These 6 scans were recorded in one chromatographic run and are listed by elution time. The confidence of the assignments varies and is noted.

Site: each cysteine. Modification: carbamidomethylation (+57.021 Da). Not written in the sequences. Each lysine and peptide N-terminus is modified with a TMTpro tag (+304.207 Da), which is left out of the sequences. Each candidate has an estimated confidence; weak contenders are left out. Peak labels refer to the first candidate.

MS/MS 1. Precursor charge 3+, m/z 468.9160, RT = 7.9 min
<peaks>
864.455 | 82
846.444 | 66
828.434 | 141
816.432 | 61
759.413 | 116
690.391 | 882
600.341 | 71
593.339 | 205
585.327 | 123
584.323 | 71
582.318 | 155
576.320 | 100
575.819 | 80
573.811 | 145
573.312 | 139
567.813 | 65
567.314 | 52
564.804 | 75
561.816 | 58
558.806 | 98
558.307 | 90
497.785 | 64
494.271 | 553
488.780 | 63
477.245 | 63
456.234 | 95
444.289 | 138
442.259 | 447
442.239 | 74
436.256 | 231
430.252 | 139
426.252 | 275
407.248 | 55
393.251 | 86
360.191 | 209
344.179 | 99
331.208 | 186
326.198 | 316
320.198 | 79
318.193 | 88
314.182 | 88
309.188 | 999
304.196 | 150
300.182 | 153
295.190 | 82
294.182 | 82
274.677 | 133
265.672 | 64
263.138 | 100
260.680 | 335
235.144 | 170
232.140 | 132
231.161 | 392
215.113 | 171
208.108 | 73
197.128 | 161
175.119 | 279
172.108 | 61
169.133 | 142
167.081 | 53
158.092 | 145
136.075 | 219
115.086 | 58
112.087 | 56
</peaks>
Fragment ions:
- 175.119: y1
- 232.140: y2
- 331.208: y3
- 494.271: y4
- 593.339: y5
- 690.391: y6
- 231.161: b1^2
- 274.677: b2^2
- 456.234: b5^2
- 158.092: y1-NH3
- 215.113: y2-NH3
- 314.182: y3-NH3
- 477.245: y4-NH3
- 759.413: y7-H3PO4
- 846.444: y8-H3PO4
- 265.672: b2-H2O^2
- 309.188: b3-H3PO4^2
- 407.248: b5-H3PO4^2
- 488.780: b6-H3PO4^2
- 436.256: precursor-H3PO4^3
- 169.133: internal PV-CO
- 197.128: internal PV
- 235.144: internal VY-CO
- 263.138: internal VY
- 360.191: internal PVY
- 112.087: Imm-R-NH3
- 136.075: Imm-Y
First choice: RSS[+79.9663]PVYVGR
How sure: 0.95
Lower-ranked matches: RS[+79.9663]SPVYVGR 0.05
The doubt is over which residue is modified.

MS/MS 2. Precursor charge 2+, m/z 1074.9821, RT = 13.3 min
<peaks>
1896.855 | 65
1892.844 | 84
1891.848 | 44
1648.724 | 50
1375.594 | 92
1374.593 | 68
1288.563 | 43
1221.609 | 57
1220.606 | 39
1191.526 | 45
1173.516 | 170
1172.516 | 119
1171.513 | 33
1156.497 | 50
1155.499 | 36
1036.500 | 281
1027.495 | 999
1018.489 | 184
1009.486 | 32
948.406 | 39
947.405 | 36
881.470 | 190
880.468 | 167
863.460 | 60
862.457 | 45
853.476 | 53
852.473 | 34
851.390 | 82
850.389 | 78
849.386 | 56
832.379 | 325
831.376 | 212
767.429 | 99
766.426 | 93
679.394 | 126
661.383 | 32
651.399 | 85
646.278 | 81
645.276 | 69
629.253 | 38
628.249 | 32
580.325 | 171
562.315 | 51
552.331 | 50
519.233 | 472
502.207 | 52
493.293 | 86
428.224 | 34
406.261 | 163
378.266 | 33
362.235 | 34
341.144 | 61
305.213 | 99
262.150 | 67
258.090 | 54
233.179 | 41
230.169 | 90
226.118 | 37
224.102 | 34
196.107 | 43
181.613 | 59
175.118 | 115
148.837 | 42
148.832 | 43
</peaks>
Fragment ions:
- 175.118: y1
- 262.150: y2
- 519.233: y4
- 406.261: b1
- 493.293: b2
- 580.325: b3
- 679.394: b4
- 766.426: b5
- 880.468: b6
- 1220.606: b9
- 502.207: y4-NH3
- 645.276: y6-H3PO4
- 831.376: y8-H3PO4
- 1171.513: y11-H3PO4
- 562.315: b3-H2O
- 661.383: b4-H2O
- 862.457: b6-H2O
- 378.266: a1
- 552.331: a3
- 651.399: a4
- 852.473: a6
- 341.144: internal PQD
- 305.213: whole tag
- 1221.609: b9+i
First choice: TSSVSNPQDSVGS[+79.9663]PCSR
How sure: 0.98
Lower-ranked matches: n/a

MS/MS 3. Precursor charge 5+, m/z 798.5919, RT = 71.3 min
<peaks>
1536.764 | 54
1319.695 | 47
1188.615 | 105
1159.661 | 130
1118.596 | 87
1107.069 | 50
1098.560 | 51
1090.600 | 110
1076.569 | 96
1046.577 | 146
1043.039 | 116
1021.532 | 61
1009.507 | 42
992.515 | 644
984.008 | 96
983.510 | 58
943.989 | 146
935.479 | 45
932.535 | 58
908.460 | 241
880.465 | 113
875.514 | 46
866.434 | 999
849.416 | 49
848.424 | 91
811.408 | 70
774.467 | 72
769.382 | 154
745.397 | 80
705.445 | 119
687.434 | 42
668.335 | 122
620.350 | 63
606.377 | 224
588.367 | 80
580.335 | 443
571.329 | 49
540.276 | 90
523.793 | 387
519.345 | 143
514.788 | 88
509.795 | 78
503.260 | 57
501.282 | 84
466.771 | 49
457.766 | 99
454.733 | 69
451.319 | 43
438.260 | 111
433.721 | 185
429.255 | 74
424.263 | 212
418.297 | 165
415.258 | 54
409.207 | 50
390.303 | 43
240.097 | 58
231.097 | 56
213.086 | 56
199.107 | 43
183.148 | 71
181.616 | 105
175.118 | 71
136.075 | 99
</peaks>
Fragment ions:
- 175.118: y1
- 540.276: y4
- 668.335: y5
- 769.382: y6
- 866.434: y7
- 433.721: y7^2
- 1076.569: y9
- 1536.764: y13
- 943.989: y16^2
- 992.515: y17^2
- 1043.039: y18^2
- 1107.069: y19^2
- 418.297: b1
- 519.345: b2
- 606.377: b3
- 705.445: b4
- 848.424: y7-H2O
- 849.416: y7-NH3
- 935.479: y16-NH3^2
- 983.510: y17-H2O^2
- 984.008: y17-NH3^2
- 1098.560: y19-NH3^2
- 588.367: b3-H2O
- 687.434: b4-H2O
- 774.467: b5-H3PO4
- 875.514: b6-H3PO4
- 932.535: b7-H3PO4
- 1046.577: b8-H3PO4
- 1159.661: b9-H3PO4
- 1319.695: b10-H3PO4
- 390.303: a1
- 199.107: internal TP
- 213.086: internal TE-H2O
- 231.097: internal TE
- 136.075: Imm-Y
First choice: ITSVS[+79.9663]TGNLCTEEQTPPPRPEAYPIPTQTYTR
How sure: 0.80
Lower-ranked matches: ITSVST[+79.9663]GNLCTEEQTPPPRPEAYPIPTQTYTR 0.15
The doubt is over which residue is modified.

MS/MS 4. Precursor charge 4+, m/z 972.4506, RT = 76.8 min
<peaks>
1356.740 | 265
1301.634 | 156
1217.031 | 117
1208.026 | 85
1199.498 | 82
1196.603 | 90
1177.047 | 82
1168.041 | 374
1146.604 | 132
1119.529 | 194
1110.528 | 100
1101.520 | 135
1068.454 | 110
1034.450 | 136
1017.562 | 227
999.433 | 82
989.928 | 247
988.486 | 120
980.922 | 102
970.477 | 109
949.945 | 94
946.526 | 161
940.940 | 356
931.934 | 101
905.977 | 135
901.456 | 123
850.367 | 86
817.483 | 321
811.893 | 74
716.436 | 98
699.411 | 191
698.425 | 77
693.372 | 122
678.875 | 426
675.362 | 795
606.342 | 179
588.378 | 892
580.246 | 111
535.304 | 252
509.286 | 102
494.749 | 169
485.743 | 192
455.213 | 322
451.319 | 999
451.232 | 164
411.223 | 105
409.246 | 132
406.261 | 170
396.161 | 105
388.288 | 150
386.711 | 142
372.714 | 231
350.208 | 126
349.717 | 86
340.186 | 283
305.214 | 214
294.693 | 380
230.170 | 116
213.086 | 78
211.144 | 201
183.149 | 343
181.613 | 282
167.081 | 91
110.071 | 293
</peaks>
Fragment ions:
- 451.319: y1
- 588.378: y2
- 294.693: y2^2
- 716.436: y3
- 817.483: y4
- 409.246: y4^2
- 946.526: y5
- 1017.562: y6
- 509.286: y6^2
- 1146.604: y7
- 1356.740: y9
- 678.875: y9^2
- 905.977: y13^2
- 406.261: b1
- 535.304: b2
- 606.342: b3
- 999.433: b6
- 698.425: y3-H2O
- 699.411: y3-NH3
- 350.208: y3-NH3^2
- 675.362: b4-H3PO4
- 901.456: b6-H3PO4
- 988.486: b7-H3PO4
- 1068.454: b7-H2O
- 1119.529: b8-H3PO4
- 1199.498: b8-H2O
- 989.928: b16-H3PO4^2
- 1217.031: b20-H3PO4^2
- 183.149: internal PI-CO
- 211.144: internal PI
- 213.086: internal DP
- 340.186: internal PIE
- 396.161: internal HGSN
- 411.223: internal PLEA
- 455.213: internal PIED
- 580.246: internal PSHGSN
- 110.071: Imm-H
- 305.214: whole tag
First choice: TEAS[+79.9663]PESMLS[+79.9663]PSHGSNPIEDPLEAETQHK
How sure: 0.75
Lower-ranked matches: TEAS[+79.9663]PESMLSPS[+79.9663]HGSNPIEDPLEAETQHK 0.15; TEAS[+79.9663]PESMLSPSHGS[+79.9663]NPIEDPLEAETQHK 0.10
The doubt is over which residue is modified.

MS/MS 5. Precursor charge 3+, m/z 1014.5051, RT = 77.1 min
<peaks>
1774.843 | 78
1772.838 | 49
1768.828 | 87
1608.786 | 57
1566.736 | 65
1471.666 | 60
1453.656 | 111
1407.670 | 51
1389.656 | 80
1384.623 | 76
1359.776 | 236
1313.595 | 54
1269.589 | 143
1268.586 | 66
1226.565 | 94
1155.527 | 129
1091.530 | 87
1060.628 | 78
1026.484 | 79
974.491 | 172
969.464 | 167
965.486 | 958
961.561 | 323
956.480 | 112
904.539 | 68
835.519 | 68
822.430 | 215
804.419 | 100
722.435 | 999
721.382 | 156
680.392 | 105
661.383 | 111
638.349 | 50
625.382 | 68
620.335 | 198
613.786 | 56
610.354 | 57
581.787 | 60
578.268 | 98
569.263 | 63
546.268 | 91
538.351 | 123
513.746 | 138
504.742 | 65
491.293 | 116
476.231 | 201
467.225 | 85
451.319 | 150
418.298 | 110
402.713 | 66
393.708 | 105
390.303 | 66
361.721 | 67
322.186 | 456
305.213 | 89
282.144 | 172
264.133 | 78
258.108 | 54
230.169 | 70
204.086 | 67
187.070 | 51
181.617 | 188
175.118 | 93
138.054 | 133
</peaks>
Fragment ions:
- 451.319: y1
- 538.351: y2
- 625.382: y3
- 722.435: y4
- 361.721: y4^2
- 835.519: y5
- 491.293: b1
- 620.335: b2
- 721.382: b3
- 822.430: b4
- 969.464: b5
- 1026.484: b6
- 1155.527: b7
- 1226.565: b8
- 1313.595: b9
- 1384.623: b10
- 1471.666: b11
- 904.539: y6-H3PO4
- 961.561: y7-H3PO4
- 1060.628: y8-H3PO4
- 1359.776: y11-H3PO4
- 680.392: y11-H3PO4^2
- 804.419: b4-H2O
- 1091.530: b7-CH4SO
- 1407.670: b11-CH4SO
- 1453.656: b11-H2O
- 1566.736: b12-H2O
- 187.070: internal GE
- 258.108: internal GEA
- 305.213: whole tag
First choice: WETTM[+15.9949]GEASASIPTTVGS[+79.9663]LPSSK
How sure: 0.99
Lower-ranked matches: n/a

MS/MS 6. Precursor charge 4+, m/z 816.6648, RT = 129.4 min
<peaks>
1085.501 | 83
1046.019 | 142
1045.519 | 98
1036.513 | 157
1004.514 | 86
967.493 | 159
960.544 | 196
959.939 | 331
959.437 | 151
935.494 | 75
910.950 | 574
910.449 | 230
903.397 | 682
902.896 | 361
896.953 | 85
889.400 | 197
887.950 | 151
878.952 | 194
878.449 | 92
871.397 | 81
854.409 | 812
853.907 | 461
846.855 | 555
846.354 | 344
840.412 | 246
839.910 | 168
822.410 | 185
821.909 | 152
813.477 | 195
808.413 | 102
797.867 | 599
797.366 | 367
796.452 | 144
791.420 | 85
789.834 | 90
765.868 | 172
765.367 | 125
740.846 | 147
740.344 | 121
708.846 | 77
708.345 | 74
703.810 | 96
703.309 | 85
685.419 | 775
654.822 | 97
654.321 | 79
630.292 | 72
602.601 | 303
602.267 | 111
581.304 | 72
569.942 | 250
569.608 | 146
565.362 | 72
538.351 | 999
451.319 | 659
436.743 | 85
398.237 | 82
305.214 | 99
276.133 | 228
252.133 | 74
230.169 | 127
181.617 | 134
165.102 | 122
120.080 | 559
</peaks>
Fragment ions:
- 451.319: y1
- 538.351: y2
- 685.419: y3
- 813.477: y4
- 960.544: y5
- 703.309: b8^2
- 846.354: b11^2
- 902.896: b12^2
- 959.437: b13^2
- 796.452: y4-NH3
- 398.237: y4-H2O^2
- 654.321: b8-H3PO4^2
- 740.344: b10-H3PO4^2
- 797.366: b11-H3PO4^2
- 853.907: b12-H3PO4^2
- 910.449: b13-H3PO4^2
- 120.080: Imm-F
- 305.214: whole tag
- 654.822: b8-H3PO4^2+i
- 703.810: b8^2+i
- 740.846: b10-H3PO4^2+i
- 797.867: b11-H3PO4^2+i
- 846.855: b11^2+i
- 854.409: b12-H3PO4^2+i
- 903.397: b12^2+i
- 959.939: b13^2+i
First choice: T[+79.9663]WSRDEVM[+15.9949]GDNLLLSSVFQFSK
How sure: 0.55
Lower-ranked matches: TWS[+79.9663]RDEVM[+15.9949]GDNLLLSSVFQFSK 0.35
The doubt is over which residue is modified.

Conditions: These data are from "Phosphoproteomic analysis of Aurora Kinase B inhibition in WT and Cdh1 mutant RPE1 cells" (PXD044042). Species: Homo sapiens. Protease: trypsin. How were the spectra acquired? On Orbitrap Eclipse, using HCD.